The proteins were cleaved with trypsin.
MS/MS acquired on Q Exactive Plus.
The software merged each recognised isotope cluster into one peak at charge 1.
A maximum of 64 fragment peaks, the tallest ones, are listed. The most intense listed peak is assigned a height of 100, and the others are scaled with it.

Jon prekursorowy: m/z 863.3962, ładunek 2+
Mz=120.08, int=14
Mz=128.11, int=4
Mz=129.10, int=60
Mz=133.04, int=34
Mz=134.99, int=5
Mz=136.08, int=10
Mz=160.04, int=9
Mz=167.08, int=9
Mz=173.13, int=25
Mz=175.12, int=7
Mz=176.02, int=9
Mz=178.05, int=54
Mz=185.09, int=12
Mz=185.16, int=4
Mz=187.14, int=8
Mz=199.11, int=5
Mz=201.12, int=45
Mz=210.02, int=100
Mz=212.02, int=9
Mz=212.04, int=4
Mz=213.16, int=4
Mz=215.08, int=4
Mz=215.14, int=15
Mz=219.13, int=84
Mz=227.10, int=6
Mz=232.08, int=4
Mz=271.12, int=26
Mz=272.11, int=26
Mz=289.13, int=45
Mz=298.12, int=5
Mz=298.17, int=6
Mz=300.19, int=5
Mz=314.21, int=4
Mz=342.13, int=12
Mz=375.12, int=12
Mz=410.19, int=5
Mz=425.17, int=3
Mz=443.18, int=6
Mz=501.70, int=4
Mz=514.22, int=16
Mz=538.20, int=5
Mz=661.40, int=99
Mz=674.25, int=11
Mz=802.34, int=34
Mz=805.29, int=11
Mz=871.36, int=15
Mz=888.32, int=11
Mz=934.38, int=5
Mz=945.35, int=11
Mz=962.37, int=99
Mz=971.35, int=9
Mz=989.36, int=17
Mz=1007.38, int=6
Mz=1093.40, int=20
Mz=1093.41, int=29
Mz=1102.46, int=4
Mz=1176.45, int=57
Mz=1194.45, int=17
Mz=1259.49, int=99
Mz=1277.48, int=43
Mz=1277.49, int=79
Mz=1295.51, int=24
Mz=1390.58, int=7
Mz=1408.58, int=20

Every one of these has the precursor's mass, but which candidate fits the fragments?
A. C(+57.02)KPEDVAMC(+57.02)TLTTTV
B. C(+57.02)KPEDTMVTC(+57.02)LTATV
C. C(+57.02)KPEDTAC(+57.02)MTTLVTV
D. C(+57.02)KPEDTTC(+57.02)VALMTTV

C(+57.02)KPEDTAC(+57.02)MTTLVTV, labeled C. How many b and y ions does each candidate match? 2 for A, 2 for B, 8 for C and 2 for D.

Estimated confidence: 0.98
What each peak is:
a(1) 133.04
int LV-CO 185.16
int TL-CO 187.14
int PE-CO 199.11
y(2)-H2O 201.12
int LV 213.16
int TL 215.14
y(2) 219.13
int PE 227.10
int AC(+57.02) 232.08
b(2)-H2O 271.12
b(2)-NH3 272.11
b(2) 289.13
y(3)-H2O 300.19
int TLV 314.21
int PED 342.13
int PEDT 443.18
int PEDTA 514.22
b(9)-H2O(2+) 538.20
int PEDTAC(+57.02) 674.25
b(7) 802.34
a(8) 934.38
b(8)-NH3 945.35
b(8) 962.37
b(9) 1093.41
b(10)-H2O 1176.45
b(10) 1194.45
b(11)-H2O 1277.49
b(11) 1295.51
b(12)-H2O 1390.58
b(12) 1408.58